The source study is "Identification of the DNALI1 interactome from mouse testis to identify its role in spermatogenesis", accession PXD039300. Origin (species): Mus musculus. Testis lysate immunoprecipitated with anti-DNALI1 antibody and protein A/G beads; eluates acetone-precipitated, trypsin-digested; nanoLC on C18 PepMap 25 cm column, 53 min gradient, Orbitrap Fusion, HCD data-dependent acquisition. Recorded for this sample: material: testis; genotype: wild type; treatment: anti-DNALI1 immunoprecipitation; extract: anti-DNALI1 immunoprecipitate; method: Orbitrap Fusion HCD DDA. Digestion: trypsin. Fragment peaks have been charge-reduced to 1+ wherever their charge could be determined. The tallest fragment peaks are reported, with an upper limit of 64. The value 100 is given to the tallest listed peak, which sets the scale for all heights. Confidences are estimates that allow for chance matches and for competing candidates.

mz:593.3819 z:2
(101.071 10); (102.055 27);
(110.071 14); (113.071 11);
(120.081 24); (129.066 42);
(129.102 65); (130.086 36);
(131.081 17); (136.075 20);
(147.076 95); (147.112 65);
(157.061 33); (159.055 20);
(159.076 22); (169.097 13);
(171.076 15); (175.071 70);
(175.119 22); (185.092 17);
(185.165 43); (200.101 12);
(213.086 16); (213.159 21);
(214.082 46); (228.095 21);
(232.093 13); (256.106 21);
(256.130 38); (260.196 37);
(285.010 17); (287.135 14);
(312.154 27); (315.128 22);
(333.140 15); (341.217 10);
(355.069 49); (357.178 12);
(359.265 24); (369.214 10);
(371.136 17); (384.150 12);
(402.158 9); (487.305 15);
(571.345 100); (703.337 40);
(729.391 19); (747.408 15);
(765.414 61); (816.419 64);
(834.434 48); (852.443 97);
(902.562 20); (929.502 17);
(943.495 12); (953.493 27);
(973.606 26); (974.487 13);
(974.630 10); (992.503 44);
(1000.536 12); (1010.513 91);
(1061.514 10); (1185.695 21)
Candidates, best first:
1. VIATK[Carbamidomethyl]VLGTVK - 20%
2. VLATK[Carbamidomethyl]VLGTVK - 20%
Mass alone cannot separate the I and L versions.
Peak labels, taking the likeliest candidate: 129.10 -> y1-18 | 130.09 -> y1-17 | 147.11 -> y1 | 185.17 -> a2 | 213.16 -> b2 | 487.31 -> y9^2 | 902.56 -> y8 | 973.61 -> y9